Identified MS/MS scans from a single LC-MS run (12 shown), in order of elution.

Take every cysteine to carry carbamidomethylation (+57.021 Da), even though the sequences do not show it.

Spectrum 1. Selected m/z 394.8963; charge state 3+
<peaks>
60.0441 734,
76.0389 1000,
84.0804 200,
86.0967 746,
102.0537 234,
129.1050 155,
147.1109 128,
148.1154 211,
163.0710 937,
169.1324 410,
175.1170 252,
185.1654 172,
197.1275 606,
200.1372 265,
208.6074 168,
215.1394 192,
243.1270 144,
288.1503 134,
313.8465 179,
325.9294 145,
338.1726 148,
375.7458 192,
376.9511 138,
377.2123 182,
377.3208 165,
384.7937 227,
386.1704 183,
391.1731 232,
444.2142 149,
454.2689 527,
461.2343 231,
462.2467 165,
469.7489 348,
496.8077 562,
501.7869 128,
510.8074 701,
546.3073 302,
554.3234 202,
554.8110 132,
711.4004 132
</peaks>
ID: KPEVKPVEISG
Confidence: highly likely, 90%
Fragment ions:
60.0441  S immonium
76.0389  y1
84.0804  K-NH3 immonium
86.0967  L/I immonium
102.0537  E immonium
163.0710  y2
338.1726  b3-NH3
454.2689  b4
510.8074  b9(2+)
554.3234  b10(2+)
711.4004  y7-H2O

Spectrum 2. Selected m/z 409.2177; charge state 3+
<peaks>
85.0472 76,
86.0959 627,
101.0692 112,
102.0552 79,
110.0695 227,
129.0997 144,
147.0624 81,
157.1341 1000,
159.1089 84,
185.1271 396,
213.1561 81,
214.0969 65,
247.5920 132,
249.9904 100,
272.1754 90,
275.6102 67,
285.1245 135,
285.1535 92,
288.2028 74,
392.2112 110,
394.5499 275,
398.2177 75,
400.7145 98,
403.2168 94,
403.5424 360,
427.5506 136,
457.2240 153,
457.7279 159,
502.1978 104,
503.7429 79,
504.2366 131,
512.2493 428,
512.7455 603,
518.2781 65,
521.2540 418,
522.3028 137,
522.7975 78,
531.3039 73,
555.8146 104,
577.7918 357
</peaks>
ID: ALQMHNGWIR
Confidence: highly likely, 90%
Fragment ions:
86.0959  L/I immonium
101.0692  Q immonium
110.0695  H immonium
157.1341  a2
185.1271  b2
288.2028  y2
403.2168  precursor-H2O(3+)
403.5424  precursor-NH3(3+)
457.2240  y7(2+)
457.7279  y7(2+) iso1
512.7455  y8-NH3(2+)
521.2540  y8(2+)
531.3039  y4
577.7918  y9(2+)

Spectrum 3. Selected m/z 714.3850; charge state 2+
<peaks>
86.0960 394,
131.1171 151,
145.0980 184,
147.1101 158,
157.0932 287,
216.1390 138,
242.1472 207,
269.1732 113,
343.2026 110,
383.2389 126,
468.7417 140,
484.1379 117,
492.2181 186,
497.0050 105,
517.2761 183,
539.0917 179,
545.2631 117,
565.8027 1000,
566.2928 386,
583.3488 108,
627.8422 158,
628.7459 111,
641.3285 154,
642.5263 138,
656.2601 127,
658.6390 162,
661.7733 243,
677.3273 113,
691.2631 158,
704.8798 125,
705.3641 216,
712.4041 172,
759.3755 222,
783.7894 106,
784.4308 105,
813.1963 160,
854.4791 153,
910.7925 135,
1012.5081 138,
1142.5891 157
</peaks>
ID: SPLPPPPNDPAAVR
Confidence: highly likely, 90%
Fragment ions:
86.0960  L/I immonium
468.7417  y9(2+)
517.2761  y10(2+)
565.8027  y11(2+)
1012.5081  b10

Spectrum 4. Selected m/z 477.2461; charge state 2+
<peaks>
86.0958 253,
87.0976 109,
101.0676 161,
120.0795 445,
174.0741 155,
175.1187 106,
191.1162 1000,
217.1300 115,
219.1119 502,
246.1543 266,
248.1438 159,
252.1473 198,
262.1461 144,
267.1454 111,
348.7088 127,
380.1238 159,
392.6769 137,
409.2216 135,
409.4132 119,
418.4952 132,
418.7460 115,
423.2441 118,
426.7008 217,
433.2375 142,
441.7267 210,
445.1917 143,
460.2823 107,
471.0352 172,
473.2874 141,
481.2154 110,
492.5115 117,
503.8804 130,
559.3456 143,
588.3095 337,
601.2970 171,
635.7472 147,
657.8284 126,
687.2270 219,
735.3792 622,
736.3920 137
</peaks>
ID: AFFDQVAR
Confidence: almost certain, 99%
Fragment ions:
120.0795  F immonium
175.1187  y1
191.1162  a2
219.1119  b2
246.1543  y2
441.7267  y7(2+)
473.2874  y4
481.2154  b4
588.3095  y5
735.3792  y6

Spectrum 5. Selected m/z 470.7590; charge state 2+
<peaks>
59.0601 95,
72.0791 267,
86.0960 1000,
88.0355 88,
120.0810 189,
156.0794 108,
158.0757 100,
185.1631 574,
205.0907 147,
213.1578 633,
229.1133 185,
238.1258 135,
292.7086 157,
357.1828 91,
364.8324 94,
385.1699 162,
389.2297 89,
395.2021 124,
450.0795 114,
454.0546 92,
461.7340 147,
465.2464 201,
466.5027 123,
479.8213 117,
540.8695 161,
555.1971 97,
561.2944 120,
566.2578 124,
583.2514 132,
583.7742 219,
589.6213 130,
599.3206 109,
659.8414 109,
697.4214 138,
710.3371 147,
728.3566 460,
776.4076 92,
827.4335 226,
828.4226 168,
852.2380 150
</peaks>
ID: IVETFGFK
Confidence: highly likely, 85%
Fragment ions:
72.0791  V immonium
86.0960  L/I immonium
120.0810  F immonium
185.1631  a2
213.1578  b2
599.3206  y5
710.3371  y6-H2O
728.3566  y6
776.4076  b7-H2O
827.4335  y7

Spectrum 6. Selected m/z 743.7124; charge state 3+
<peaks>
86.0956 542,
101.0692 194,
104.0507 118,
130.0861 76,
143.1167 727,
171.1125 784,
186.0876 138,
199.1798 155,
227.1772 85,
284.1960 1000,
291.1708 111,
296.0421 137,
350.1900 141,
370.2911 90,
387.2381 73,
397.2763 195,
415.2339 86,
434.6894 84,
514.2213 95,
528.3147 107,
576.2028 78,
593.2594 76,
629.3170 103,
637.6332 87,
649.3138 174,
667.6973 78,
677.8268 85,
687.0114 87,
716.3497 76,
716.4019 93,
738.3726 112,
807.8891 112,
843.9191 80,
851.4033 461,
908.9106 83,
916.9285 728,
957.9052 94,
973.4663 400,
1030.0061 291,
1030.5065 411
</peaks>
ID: AVLLMSENNPLTDDQGEVRK
Confidence: highly likely, 90%
Fragment ions:
86.0956  L/I immonium
101.0692  Q immonium
104.0507  M immonium
130.0861  y1-NH3
143.1167  a2
171.1125  b2
186.0876  QG internal
284.1960  b3
350.1900  y6-NH3(2+)
397.2763  b4
528.3147  b5
629.3170  y11(2+)
649.3138  y17(3+)
677.8268  y12-NH3(2+)
687.0114  y18(3+)
716.4019  y6
807.8891  y14(2+)
851.4033  y15(2+)
916.9285  y16(2+)
973.4663  y17(2+)
1030.0061  y18(2+)
1030.5065  y18(2+) iso1

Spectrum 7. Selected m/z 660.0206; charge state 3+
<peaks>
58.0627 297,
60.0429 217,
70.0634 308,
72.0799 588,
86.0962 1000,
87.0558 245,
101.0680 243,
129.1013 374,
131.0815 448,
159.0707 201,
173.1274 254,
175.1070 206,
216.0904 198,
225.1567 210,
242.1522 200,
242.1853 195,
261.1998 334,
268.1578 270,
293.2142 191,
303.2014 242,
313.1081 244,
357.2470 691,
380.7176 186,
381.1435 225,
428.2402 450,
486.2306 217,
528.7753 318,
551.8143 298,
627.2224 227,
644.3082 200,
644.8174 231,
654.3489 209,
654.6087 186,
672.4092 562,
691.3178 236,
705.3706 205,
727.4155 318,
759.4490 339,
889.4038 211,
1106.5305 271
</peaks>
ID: LKGPSMIQSNYSPAFPLK
Confidence: highly likely, 90%
Fragment ions:
60.0429  S immonium
70.0634  P immonium
86.0962  L/I immonium
87.0558  N immonium
129.1013  y1-H2O
225.1567  b2-NH3
242.1522  b5(2+)
242.1853  b2
357.2470  y3
428.2402  b8(2+)
528.7753  b10(2+)
644.3082  PSMIQS internal
644.8174  b12-H2O(2+)
654.3489  precursor-NH3(3+)
672.4092  y6
727.4155  b7
759.4490  y7
1106.5305  y10-NH3

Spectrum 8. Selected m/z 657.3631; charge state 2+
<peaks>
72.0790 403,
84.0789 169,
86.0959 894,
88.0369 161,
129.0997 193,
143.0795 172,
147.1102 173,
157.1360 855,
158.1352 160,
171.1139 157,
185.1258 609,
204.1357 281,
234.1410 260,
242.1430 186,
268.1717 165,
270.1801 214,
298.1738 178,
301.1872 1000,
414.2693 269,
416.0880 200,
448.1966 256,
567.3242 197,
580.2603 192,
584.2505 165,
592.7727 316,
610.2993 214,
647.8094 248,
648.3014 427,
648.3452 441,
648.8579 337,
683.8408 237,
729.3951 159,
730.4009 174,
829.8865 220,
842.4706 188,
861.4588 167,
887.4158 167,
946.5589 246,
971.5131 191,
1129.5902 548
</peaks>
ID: AIGTEIEWLPGK
Confidence: almost certain, 99%
Fragment ions:
86.0959  L/I immonium
147.1102  y1
157.1360  a2
171.1139  IG internal
185.1258  b2
204.1357  y2
301.1872  y3
414.2693  y4
567.3242  b6-H2O
648.3452  precursor-H2O(2+)
648.8579  precursor-NH3(2+)
729.3951  y6
842.4706  y7
971.5131  y8
1129.5902  y10

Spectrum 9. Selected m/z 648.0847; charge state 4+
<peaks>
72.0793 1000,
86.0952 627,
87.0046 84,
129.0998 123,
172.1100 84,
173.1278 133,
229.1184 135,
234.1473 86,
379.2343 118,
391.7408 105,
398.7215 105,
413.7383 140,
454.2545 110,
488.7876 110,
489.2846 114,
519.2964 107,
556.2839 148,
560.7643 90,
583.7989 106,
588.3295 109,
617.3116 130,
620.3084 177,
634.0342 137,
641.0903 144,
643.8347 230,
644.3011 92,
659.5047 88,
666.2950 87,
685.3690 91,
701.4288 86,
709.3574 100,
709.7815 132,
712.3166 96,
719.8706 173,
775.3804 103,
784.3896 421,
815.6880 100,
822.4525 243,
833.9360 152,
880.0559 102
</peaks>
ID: FEHPVVLTVEAQAEHVGDLGGGLSK
Confidence: highly likely, 90%
Fragment ions:
72.0793  V immonium
86.0952  L/I immonium
229.1184  VE internal
234.1473  y2
556.2839  y17(3+)
620.3084  y13(2+)
643.8347  precursor-NH3(4+)
709.3574  b6
719.8706  y15(2+)
775.3804  y16-H2O(2+)
784.3896  y16(2+)
822.4525  b7
833.9360  y17(2+)

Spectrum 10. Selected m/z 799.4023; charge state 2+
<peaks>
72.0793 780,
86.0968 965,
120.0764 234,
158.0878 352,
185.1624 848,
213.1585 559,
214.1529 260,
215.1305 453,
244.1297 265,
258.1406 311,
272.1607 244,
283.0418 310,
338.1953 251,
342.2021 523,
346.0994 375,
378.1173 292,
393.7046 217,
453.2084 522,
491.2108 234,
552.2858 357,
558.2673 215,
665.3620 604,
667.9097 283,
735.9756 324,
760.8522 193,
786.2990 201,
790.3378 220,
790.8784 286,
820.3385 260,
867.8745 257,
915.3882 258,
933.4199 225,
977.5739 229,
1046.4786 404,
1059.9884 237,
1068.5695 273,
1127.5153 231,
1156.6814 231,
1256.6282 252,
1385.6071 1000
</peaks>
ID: VLDDDDFILVDRY
Confidence: highly likely, 90%
Fragment ions:
72.0793  V immonium
86.0968  L/I immonium
185.1624  a2
213.1585  b2
453.2084  y3
491.2108  DDFI internal
552.2858  y4
665.3620  y5
790.8784  precursor-NH3(2+)
820.3385  b7
933.4199  b8
1385.6071  y11

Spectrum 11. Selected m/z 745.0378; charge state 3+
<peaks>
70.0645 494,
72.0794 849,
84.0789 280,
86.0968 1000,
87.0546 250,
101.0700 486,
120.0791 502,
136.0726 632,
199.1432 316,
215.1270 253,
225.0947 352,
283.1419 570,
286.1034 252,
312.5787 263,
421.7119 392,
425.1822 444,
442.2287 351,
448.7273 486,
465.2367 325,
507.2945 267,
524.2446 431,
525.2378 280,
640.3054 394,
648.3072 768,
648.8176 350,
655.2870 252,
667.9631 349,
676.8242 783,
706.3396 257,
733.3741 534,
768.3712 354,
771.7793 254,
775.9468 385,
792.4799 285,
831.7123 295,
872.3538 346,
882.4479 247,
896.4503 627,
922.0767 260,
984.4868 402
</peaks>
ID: YFNVMILGPSQSPYEGGVFK
Confidence: highly likely, 90%
Fragment ions:
70.0645  P immonium
72.0794  V immonium
84.0789  K-NH3 immonium
86.0968  L/I immonium
87.0546  N immonium
101.0700  Q immonium
120.0791  F immonium
283.1419  a2
425.1822  b3
448.7273  y8(2+)
507.2945  y5
524.2446  b4
648.3072  y12(2+)
655.2870  b5
676.8242  y13(2+)
733.3741  y14(2+)
768.3712  b6
896.4503  y8

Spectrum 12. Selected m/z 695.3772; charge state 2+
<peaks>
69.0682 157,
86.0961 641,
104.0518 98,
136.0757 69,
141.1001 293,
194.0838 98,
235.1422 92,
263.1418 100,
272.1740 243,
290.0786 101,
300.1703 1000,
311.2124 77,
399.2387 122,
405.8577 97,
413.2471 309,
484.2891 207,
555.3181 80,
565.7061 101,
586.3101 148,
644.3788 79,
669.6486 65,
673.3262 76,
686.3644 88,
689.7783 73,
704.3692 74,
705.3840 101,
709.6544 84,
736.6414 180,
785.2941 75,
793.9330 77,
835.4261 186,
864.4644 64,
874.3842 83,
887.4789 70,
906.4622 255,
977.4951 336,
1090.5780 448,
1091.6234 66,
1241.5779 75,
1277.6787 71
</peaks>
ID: IWLAAMEDLLSK
Confidence: highly likely, 90%
Fragment ions:
86.0961  L/I immonium
104.0518  M immonium
272.1740  a2
300.1703  b2
413.2471  b3
484.2891  b4
555.3181  b5
686.3644  b6
704.3692  y6
835.4261  y7
906.4622  y8
977.4951  y9
1090.5780  y10

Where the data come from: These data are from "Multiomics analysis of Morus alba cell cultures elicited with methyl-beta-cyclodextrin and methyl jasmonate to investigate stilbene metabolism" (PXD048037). The biological material was derived from Morus alba. Morus alba cell suspension cultures were elicited with methyl-beta-cyclodextrin plus methyl jasmonate to study stilbene biosynthesis. Elicited and control cultures were sampled over a time course, and label-free proteomics was run at 24, 48 and 72 hours alongside RNA-seq used to reannotate the genome. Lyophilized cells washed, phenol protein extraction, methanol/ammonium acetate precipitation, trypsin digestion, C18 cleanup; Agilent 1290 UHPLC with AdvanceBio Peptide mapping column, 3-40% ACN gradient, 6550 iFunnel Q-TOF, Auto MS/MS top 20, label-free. Cleaved with trypsin. Fragmentation: CID; instrument: 6550 iFunnel Q-TOF LC/MS.